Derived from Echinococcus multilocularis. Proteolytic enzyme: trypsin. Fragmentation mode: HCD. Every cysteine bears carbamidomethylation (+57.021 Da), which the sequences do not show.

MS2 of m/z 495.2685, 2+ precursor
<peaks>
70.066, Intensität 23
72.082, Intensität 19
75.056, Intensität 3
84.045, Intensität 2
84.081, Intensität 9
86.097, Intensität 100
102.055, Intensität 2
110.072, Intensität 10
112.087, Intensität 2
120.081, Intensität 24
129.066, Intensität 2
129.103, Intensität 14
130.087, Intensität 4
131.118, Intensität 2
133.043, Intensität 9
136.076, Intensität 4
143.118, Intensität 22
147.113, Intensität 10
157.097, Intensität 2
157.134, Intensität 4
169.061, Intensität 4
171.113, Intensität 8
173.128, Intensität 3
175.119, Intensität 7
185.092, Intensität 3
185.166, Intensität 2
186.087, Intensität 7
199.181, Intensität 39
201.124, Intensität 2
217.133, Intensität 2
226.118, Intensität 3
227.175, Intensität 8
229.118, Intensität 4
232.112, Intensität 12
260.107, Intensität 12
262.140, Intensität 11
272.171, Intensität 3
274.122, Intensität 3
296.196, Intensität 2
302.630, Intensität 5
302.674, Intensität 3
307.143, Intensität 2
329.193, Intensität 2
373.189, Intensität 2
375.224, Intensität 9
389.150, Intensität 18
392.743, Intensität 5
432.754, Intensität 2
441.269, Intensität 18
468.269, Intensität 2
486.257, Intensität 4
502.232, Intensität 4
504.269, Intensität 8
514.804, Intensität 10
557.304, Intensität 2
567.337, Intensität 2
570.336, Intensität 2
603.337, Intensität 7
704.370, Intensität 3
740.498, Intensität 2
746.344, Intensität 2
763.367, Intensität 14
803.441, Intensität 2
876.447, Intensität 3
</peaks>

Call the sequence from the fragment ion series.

The neutral mass of the precursor (m/z 495.2685, 2+) is 988.522 Da.

The y ions, taken from the C-terminus, build up from water plus a proton (19.018):
y1 147.113: +128.095 = K
y2 262.140: +115.027 = D
y3 375.224: +113.084 = L/I
y4 504.269: +129.045 = E
y5 603.337: +99.068 = V
y6 763.367: +160.030 = C(+57.02)
y7 876.447: +113.080 = L/I
Spacing between the final y ion and MH+: 113.08 = L/I

The matching sequence is LLCVEIDK, which has a calculated mass of 988.526 Da. Telling L from I takes more than these masses.

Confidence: confident
Annotation:
mz,ion
147.113,y1
262.140,y2
375.224,y3
504.269,y4
603.337,y5
763.367,y6
876.447,y7
227.175,b2
129.103,y1-H2O
130.087,y1-NH3
486.257,y4-H2O
746.344,y6-NH3
468.269,b4-H2O
199.181,a2
201.124,int(VE-CO)
229.118,int(VE)
232.112,int(CV-CO)
260.107,int(CV)
274.122,int(LC)
373.189,int(LCV)
389.150,int(CVE)
502.232,int(LCVE)
72.082,immonium V
84.045,immonium E-H2O
84.081,immonium K-NH3
86.097,immonium L/I
102.055,immonium E
133.043,immonium C(cam)